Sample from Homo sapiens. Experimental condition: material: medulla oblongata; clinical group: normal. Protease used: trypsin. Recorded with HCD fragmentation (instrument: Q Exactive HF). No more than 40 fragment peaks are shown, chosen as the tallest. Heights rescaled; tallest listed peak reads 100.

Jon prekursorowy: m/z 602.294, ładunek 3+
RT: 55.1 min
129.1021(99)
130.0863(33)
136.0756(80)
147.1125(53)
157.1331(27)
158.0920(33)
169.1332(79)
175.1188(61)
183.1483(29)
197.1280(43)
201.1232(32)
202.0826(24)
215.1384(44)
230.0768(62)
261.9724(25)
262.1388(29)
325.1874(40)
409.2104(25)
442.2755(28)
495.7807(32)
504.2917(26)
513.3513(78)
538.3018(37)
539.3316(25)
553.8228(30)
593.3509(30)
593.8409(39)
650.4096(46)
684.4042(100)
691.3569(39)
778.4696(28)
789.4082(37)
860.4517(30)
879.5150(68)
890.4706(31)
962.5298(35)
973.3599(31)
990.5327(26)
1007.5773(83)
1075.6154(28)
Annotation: y1 at 147.1125, y7 at 789.4082, y8 at 860.4517, y1-18 at 129.1021, y1-17 at 130.0863
Hits:
1. [Carbamidomethyl]-GPDGLTAFEATDNQAIK: 35%